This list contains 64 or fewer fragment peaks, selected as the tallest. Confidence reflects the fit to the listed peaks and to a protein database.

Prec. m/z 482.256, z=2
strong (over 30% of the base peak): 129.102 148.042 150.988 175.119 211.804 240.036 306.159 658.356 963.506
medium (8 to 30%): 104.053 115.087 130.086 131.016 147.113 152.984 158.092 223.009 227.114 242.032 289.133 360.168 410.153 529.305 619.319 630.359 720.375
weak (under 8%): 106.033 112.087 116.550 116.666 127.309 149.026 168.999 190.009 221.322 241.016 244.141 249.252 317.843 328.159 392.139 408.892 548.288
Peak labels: 175.119 = y1 +R | 306.159 = y2 +M | 548.288 = y4 +LE | 619.319 = y5 +A | 720.375 = y6 +T | 244.141 = b2 +SR | 529.305 = b5 +TAL | 658.356 = b6 +E | 158.092 = y1-NH3 | 289.133 = y2-NH3 | 227.114 = b2-NH3 | 328.159 = b3-NH3 | 630.359 = a6 | 963.506 = precursor | 104.053 = immonium M | 112.087 = immonium R-NH3
Candidate: SRTALEMR
Match confidence: 99%
Other contenders: none
Chemical formula: C38H70N14O13S
Explained intensity: 47%
Cleavages seen: 6 of 7
From protein: Large ribosomal subunit protein uL13 (rplM, P70974)
Position in protein: 87-94
Precursor neutral mass: 962.497 Da

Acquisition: The origin of the sample is Bacillus subtilis subsp. subtilis str. 168. Sample details: strain: 168. Enzyme used for proteolysis: trypsin. MS/MS acquired on Q Exactive.